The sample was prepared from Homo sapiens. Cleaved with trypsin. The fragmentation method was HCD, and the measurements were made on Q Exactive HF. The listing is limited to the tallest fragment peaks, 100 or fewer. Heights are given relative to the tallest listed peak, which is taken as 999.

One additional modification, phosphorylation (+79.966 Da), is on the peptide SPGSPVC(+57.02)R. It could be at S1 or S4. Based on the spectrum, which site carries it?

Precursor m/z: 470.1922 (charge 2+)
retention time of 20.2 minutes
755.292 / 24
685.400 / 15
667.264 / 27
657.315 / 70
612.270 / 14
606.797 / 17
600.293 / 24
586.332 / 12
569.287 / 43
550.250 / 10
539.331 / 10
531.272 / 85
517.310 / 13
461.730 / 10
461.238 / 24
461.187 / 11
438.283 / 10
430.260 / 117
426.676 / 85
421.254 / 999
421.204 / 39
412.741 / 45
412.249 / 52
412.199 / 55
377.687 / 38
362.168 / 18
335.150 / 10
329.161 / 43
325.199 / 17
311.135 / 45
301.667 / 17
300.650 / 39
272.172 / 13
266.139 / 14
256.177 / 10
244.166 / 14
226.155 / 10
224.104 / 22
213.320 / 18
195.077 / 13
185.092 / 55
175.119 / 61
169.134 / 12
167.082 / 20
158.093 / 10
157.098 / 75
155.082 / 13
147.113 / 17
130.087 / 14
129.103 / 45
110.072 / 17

The site of modification is S4; the peptide is SPGS(+79.97)PVC(+57.02)R. b2 at 185.092, y7^2+ at 426.676 and y6 at 755.292 will fit S4 but will not fit S1.

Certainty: confident
Ion assignments:
* 175.119 = y1
* 335.150 = y2
* 531.272 = y4
* 266.139 = y4^2+
* 755.292 = y6
* 426.676 = y7^2+
* 185.092 = b2
* 158.093 = y1-NH3
* 600.293 = y5-H3PO4
* 300.650 = y5-H3PO4^2+
* 657.315 = y6-H3PO4
* 329.161 = y6-H3PO4^2+
* 377.687 = y7-H3PO4^2+
* 167.082 = b2-H2O
* 224.104 = b3-H2O
* 311.135 = b4-H3PO4
* 157.098 = a2
* 421.204 = p-H3PO4^2+
* 461.187 = p-H2O^2+